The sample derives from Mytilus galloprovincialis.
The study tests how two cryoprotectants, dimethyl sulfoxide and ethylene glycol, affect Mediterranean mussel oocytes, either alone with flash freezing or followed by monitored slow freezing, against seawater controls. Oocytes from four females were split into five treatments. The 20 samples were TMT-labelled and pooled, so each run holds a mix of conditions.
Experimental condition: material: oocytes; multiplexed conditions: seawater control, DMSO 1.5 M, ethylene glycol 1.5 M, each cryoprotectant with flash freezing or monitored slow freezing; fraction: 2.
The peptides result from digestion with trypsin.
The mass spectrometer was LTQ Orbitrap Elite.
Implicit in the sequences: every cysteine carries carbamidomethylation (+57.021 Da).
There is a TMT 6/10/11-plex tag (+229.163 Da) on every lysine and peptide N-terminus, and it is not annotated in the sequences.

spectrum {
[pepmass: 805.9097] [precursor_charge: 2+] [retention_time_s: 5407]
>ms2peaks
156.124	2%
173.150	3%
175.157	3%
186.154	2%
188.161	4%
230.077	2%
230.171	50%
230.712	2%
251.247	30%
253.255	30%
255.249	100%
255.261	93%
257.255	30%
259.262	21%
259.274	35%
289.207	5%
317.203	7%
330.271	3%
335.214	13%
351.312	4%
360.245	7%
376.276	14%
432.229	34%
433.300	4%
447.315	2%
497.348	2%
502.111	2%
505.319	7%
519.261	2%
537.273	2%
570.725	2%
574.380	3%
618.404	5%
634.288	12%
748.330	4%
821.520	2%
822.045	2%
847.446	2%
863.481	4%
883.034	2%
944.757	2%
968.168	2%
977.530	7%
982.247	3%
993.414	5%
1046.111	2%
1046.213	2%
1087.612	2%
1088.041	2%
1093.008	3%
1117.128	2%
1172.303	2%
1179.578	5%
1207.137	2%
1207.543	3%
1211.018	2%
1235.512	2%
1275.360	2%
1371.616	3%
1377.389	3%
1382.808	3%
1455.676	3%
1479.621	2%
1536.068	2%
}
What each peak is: 376.28 = y1, 505.32 = y2, 618.40 = y3, 863.48 = y5, 1179.58 = y8, 317.20 = b1, 432.23 = b2, 519.26 = b3, 748.33 = b5, 993.41 = b7, 289.21 = a1, 230.17 = cleaved tag
Interpretation: SN[Deamidated]SNDMNLEK
How sure: toss-up, 55%
Other contenders: SN[Deamidated]SDNMNLEK - long shot, 30%
The order of two neighbouring residues is in doubt.
Neutral mass: 1609.805 Da